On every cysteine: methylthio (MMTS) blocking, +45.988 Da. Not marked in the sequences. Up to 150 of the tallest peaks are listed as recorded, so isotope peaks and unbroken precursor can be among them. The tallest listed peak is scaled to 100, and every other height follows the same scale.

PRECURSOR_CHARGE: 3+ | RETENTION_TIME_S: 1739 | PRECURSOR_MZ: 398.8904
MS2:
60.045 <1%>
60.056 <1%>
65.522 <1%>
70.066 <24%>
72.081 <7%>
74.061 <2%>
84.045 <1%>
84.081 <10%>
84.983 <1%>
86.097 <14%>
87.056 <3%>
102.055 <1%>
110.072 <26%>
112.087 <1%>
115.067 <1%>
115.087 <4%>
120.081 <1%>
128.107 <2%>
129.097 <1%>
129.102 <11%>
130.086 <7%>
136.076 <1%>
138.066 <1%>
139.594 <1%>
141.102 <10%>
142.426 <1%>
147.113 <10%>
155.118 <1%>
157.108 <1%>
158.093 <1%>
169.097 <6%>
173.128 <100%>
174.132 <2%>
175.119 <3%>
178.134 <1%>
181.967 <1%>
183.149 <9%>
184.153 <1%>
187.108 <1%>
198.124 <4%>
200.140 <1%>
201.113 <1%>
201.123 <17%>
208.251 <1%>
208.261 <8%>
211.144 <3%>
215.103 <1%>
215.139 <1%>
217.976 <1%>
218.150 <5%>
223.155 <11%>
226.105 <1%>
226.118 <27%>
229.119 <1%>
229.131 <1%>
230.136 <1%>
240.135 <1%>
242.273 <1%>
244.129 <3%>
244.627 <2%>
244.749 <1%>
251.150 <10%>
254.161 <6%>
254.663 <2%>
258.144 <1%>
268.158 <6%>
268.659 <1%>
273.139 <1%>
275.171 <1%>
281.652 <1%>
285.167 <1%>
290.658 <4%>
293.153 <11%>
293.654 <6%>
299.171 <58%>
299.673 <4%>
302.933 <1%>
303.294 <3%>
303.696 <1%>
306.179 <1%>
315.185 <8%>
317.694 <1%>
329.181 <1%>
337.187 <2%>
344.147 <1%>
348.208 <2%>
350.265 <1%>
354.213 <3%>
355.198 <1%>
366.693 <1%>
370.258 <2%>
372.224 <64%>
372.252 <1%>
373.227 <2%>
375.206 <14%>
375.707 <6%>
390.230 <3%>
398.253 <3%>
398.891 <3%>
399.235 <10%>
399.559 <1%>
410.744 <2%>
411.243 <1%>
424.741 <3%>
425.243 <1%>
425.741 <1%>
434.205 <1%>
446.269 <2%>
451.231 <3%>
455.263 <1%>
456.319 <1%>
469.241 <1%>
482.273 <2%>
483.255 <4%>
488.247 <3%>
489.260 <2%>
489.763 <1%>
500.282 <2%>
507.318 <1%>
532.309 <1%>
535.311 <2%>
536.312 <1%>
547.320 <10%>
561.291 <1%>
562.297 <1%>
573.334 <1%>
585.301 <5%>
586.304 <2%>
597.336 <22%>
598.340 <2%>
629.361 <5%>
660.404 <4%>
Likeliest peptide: RQIHVDVEAK
Est. probability: 99%
PTMs: none
Chemical formula: C51H87N17O16
Monoisotopic mass: 1193.6517 Da
Backbone bonds with an ion: 7 of 9
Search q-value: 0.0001
Protein's organism: Mus musculus
Explained peaks: y1 147.11, y1(2+) 74.06, y2 218.15, y5 561.29, b2 285.17, b4 535.31, b4(2+) 268.16, b5(2+) 317.69, b6(2+) 375.21, b7(2+) 424.74, b8(2+) 489.26, y1-H2O 129.10, y1-NH3 130.09, y2-H2O 200.14, y2-NH3 201.12, y3-H2O 329.18, b6-NH3(2+) 366.69, a3 370.26, a4 507.32, precursor(3+) 398.89, int. DVE 344.15, int. HVDV 451.23, immonium V 72.08, immonium E-H2O 84.05, immonium K-NH3 84.08, immonium L/I 86.10, immonium E 102.06, immonium H 110.07, immonium R-NH3 112.09, b4(2+) iso1 268.66, b6(2+) iso1 375.71, b7(2+) iso1 425.24, b7(2+) iso2 425.74, b8(2+) iso1 489.76, b4 iso1 536.31

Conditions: Species sampled: Mus musculus. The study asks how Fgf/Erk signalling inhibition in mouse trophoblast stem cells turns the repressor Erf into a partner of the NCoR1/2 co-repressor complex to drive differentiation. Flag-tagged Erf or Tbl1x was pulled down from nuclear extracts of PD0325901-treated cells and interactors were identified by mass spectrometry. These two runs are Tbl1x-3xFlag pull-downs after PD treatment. Sample conditions: strain: TSGFP trophoblast stem cell line; material: trophoblast stem cells; genotype: Tbl1x-3xFlag overexpression; treatment: PD0325901; dose: 3 µM; extract: anti-FLAG co-immunoprecipitation of nuclear extract, on-bead digest; method: Q Exactive HF. The protein sample was treated with trypsin for digestion. The method of fragmentation was HCD.